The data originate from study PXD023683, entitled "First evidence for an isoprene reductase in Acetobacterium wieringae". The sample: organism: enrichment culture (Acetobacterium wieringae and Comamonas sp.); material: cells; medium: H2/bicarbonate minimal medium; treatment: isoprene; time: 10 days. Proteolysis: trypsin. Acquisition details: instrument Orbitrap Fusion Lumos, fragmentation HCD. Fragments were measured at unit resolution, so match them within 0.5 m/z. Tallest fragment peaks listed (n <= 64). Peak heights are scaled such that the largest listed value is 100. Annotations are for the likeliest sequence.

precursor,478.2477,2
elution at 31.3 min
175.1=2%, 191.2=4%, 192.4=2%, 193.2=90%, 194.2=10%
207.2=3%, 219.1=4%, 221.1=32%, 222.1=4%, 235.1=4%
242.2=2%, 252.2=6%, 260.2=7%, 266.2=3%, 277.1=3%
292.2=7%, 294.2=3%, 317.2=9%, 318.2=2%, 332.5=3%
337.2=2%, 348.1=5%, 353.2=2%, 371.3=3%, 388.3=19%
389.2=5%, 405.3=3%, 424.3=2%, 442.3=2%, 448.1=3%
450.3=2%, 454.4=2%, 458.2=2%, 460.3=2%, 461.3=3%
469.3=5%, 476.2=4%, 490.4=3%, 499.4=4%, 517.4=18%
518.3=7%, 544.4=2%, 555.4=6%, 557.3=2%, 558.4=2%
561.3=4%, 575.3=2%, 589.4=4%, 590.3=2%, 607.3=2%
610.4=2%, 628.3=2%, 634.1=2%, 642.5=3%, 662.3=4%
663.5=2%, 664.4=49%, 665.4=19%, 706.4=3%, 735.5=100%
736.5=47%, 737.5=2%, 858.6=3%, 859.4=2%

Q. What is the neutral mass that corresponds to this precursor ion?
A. Evaluating 2 × (m/z − 1.00728) gives 954.481 Da.

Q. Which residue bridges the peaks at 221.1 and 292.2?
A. Between the peaks lies a gap of 71.1, matching alanine (A), for which the residue mass is 71.0.

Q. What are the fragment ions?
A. 260.2 (y2) | 317.2 (y3) | 388.3 (y4) | 517.4 (y5) | 664.4 (y6) | 735.5 (y7) | 221.1 (b2) | 292.2 (b3) | 242.2 (y2-H2O) | 371.3 (y4-NH3) | 499.4 (y5-H2O) | 193.2 (a2) | 389.2 (y4 isotope) | 518.3 (y5 isotope) | 665.4 (y6 isotope) | 736.5 (y7 isotope)

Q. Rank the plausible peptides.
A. {"GYAFEAGLK": 0.99}

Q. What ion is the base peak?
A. m/z: 735.5 | Ion: y7 | Description: the last 7 residues (AFEAGLK), charge 1+